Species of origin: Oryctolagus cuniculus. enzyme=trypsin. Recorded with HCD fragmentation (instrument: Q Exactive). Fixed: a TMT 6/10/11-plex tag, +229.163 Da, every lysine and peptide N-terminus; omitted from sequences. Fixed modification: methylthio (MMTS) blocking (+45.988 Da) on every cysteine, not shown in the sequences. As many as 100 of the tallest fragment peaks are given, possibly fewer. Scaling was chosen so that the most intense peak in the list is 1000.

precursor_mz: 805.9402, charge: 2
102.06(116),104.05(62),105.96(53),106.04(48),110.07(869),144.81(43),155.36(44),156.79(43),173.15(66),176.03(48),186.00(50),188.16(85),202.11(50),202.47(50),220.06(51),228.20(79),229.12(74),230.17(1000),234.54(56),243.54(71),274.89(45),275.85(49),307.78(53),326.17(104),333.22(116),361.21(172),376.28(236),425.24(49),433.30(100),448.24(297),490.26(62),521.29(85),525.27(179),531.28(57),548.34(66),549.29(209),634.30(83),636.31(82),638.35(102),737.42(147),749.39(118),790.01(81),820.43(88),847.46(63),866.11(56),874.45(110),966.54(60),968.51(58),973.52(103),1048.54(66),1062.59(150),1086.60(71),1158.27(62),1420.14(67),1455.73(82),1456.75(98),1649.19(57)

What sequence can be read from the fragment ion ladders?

At charge 2+, a precursor m/z of 805.9402 gives a neutral mass of 1609.866 Da.

Beginning at water plus a proton (19.018), read the y ions from the C-terminus:
y1 376.28: +357.26 = K(+229.16)
y2 525.27: +148.99 = C(+45.99)
y3 638.35: +113.08 = L/I
y4 737.42: +99.07 = V
y? 1062.59: +325.17 = a gap (residues unknown)
Difference between MH+ and the last y ion: 548.28 = a gap (residues unknown)

b ladder, starting at 1.007 for a proton, read from the N-terminus:
b1 361.21: +360.20 = M with the terminal +229.16
b2 448.24: +87.03 = S
b3 549.29: +101.05 = T
b? 874.45: +325.16 = a gap (residues unknown)
b? 973.52: +99.07 = V
b? 1086.60: +113.08 = L/I
Subtract the last b ion from the whole peptide (MH+, less water): 506.26 = possibly C(+45.99) + K(+229.16)

Partial sequence: MST[325.16 Da]VLCK. Mass does not tell L from I, so L stands for either.

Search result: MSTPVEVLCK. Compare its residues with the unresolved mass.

PVE weighs 325.164, for the gap of 325.16.
Peptide mass: 1609.865 Da (calculated).

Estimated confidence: 99%
Peak assignments: y1 376.28, y2 525.27, y3 638.35, y4 737.42, y7 1062.59, b1 361.21, b2 448.24, b3 549.29, b6 874.45, b7 973.52, b8 1086.60, b3-H2O 531.28, a1 333.22, a3 521.29, internal PVE 326.17, internal PVEV 425.24, immonium E 102.06, immonium M 104.05, cleaved tag 230.17